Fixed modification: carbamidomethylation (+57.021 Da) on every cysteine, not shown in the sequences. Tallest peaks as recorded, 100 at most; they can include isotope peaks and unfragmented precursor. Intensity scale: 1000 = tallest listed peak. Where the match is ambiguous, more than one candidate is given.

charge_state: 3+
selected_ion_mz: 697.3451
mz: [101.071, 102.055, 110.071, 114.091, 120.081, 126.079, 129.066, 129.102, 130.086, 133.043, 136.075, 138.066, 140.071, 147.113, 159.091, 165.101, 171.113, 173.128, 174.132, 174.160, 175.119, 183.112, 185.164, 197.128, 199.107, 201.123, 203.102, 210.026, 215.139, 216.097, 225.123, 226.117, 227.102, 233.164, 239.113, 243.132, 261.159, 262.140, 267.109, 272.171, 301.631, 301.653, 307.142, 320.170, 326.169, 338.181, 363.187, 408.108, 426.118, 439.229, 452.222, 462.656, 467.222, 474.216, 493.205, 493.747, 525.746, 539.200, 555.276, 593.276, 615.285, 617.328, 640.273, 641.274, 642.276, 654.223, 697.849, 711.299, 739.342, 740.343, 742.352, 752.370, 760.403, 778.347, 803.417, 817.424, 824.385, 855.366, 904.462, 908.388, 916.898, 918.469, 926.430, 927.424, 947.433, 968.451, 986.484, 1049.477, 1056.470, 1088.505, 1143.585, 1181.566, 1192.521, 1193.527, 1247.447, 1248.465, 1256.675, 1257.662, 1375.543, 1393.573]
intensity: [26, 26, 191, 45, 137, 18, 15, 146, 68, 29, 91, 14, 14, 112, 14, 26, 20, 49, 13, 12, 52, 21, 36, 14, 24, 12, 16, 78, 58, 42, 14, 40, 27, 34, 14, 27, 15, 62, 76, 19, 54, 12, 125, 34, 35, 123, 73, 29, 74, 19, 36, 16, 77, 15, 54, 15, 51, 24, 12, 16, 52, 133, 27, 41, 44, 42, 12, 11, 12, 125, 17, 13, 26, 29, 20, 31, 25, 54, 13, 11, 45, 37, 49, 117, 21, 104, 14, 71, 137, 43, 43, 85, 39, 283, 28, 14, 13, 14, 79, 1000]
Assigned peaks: 101.071 [immonium Q], 110.071 [immonium H], 120.081 [immonium F], 136.075 [immonium Y], 175.119 [y1], 216.097 [b2], 474.216 [b8 2+], 739.342 [b13 2+], 760.403 [y6], 817.424 [y7], 918.469 [y8], 947.433 [b8], 986.484 [y17-NH3 2+], 1143.585 [y10], 1256.675 [y11]
Candidate: TNYGFHNLPQTGFSHLTR (prob. 0.90)
Modifications: none; Bond coverage: 8 of 17; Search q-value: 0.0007; Protein match: Extracellular matrix protein 1 (LOC108699341, A0A1L8FBY0); Protein's organism: Xenopus laevis; Residues the ladder does not order: T1-N2, Y3-N7, P9-Q10, S14-T17

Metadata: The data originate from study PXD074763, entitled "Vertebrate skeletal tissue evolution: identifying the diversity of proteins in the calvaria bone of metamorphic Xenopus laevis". Species of origin: Xenopus laevis. The proteins underwent trypsin digestion. The mass spectrometer was Q Exactive HF-X. Fragments with a clear isotope pattern were recalculated as singly charged ions.